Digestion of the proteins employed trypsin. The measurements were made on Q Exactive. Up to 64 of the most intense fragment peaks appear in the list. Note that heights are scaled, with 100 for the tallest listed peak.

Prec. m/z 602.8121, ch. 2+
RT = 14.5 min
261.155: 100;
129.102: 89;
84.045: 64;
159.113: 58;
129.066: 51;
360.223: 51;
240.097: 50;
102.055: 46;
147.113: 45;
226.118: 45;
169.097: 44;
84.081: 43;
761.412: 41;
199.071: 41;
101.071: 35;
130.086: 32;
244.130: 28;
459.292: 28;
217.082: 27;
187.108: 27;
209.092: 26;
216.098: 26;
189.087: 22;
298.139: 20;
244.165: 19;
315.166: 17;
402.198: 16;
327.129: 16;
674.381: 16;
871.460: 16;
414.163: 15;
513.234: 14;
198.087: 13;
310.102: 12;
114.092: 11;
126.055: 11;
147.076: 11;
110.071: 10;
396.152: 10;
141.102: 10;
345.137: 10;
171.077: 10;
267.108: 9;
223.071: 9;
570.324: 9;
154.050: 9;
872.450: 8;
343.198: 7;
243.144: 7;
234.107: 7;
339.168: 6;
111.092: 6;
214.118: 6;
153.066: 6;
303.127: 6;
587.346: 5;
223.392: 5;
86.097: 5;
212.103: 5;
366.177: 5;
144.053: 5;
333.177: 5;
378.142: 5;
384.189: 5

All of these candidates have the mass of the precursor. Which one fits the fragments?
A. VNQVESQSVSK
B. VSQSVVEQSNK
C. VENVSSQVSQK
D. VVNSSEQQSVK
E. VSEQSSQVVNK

E, sequence VSEQSSQVVNK. Ion types: b and y; matched: 2 for A, 5 for B, 1 for C, 1 for D and 8 for E.

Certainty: 0.99
Matched peaks: 147.11 y1, 261.16 y2, 360.22 y3, 459.29 y4, 587.35 y5, 674.38 y6, 761.41 y7, 187.11 b2, 129.10 y1-H2O, 130.09 y1-NH3, 243.14 y2-H2O, 244.13 y2-NH3, 343.20 y3-NH3, 570.32 y5-NH3, 871.46 y8-H2O, 872.45 y8-NH3, 169.10 b2-H2O, 298.14 b3-H2O, 513.23 b5-H2O, 159.11 a2, 303.13 QSS internal, 315.17 SQV internal, 327.13 SEQ-H2O internal, 345.14 SEQ internal, 402.20 SSQV internal, 84.05 E-H2O immonium, 84.08 K-NH3 immonium, 101.07 Q immonium, 102.06 E immonium